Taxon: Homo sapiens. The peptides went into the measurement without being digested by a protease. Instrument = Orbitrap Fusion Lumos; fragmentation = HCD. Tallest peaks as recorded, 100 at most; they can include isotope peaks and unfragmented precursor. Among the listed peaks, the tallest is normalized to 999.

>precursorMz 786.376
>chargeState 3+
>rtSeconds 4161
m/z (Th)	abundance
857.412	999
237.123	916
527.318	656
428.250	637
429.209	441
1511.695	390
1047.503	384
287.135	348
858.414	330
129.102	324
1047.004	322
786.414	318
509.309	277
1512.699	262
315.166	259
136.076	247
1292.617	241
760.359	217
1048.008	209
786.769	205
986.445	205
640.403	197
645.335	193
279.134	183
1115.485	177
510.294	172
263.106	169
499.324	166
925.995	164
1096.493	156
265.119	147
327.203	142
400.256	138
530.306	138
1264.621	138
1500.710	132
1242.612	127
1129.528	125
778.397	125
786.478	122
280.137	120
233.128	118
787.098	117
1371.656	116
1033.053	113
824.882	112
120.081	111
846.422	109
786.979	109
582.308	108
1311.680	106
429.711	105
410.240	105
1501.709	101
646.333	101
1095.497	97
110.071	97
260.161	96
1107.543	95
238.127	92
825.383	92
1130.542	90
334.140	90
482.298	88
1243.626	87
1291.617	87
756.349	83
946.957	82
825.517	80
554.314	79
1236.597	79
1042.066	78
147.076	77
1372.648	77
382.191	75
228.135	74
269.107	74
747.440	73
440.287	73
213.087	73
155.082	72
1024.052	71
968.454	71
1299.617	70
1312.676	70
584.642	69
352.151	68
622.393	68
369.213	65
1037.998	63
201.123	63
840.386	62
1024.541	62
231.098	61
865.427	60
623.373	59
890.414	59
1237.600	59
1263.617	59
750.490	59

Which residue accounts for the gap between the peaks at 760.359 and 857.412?
Between the peaks lies a gap of 97.053, matching proline (P), for which the residue mass is 97.053.

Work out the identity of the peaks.
110.07 imm. H | 136.08 imm. Y | 201.12 internal SL | 213.09 internal PD | 237.12 a2 | 238.13 a2 M+1 | 265.12 b2 | 269.11 internal MH | 334.14 b3-H2O | 352.15 b3 | 382.19 internal LMH | 429.21 y7^2 | 429.71 y7^2 M+1 | 530.31 y4 | 645.34 y5 | 646.33 y5 M+1 | 756.35 y13^2 | 760.36 y6 | 824.88 y14^2 | 825.38 y14^2 M+1 | 840.39 y7-NH3 | 846.42 b7 | 857.41 y7 | 858.41 y7 M+1 | 890.41 y15^2 | 946.96 y16^2 | 968.45 y8-H2O | 986.45 y8 | 1038.00 y18-H2O^2 | 1047.00 y18^2 | 1047.50 y18^2 M+1 | 1048.01 y18^2 M+2 | 1115.49 y9 | 1129.53 b10 | 1242.61 b11 | 1243.63 b11 M+1 | 1299.62 y11 | 1371.66 b12 | 1372.65 b12 M+1 | 1500.71 b13 | 1501.71 b13 M+1 | 1511.70 y13 | 1512.70 y13 M+1

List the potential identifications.
TYSLLMHPDALEEPDDQNRI
Reliability: 99%

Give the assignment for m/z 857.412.
The ion y7 gives the peak at m/z 857.412; it corresponds to the last 7 residues (PDDQNRI), charge 1+.